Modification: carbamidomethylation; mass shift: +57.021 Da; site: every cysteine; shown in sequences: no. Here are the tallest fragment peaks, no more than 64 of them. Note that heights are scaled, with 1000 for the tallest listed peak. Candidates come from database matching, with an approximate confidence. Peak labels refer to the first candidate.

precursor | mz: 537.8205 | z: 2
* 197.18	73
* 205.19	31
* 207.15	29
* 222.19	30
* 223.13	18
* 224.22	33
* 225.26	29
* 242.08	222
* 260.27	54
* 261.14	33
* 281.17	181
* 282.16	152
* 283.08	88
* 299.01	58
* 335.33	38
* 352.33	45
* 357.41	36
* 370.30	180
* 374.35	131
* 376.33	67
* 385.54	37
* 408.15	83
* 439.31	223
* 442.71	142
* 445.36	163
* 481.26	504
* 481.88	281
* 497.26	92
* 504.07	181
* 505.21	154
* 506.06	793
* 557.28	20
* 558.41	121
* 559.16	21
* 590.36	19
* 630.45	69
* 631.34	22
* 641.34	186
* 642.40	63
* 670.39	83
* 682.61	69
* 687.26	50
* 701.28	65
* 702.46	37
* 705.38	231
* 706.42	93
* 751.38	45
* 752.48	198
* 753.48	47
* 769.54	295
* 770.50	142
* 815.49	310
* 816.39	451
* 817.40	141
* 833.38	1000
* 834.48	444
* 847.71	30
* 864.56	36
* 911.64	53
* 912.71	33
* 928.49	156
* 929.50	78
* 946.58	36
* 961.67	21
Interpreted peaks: y2 +IK (260.27) | y3 +N (374.35) | y4 +A (445.36) | y5 +L (558.41) | y6 +M(+15.99) (705.38) | y7 +Q (833.38) | y8 +K (961.67) | y8 2+ (481.26) | b2 +IK (242.08) | b3 +Q (370.30) | b5 +M(+15.99)L (630.45) | b6 +A (701.28) | b7 +N (815.49) | b8 +I (928.49) | b2-H2O (224.22) | b3-H2O (352.33) | b8-NH3 (911.64) | b5 13C (631.34) | b6 13C (702.46) | y6 13C (706.42) | y7 13C (834.48) | b8-NH3 13C (912.71) | b8 13C (929.50)
Top hit: IKQM(+15.99)LANIK
Estimated probability: 99%
Mods: oxidation on M4
Formula: C47H87N13O13S
Calculated mass: 1073.6267 Da
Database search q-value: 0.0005
Source protein: Large ribosomal subunit protein bL35 (rpmI, P55874)
Precursor neutral mass: 1073.626 Da

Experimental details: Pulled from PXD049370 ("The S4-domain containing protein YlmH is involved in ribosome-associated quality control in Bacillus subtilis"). Taxon: Bacillus subtilis subsp. subtilis str. 168. The protein sample was treated with trypsin for digestion. Spectrometer: Q Exactive Plus. MS2 resolution: low (0.5 m/z tolerance).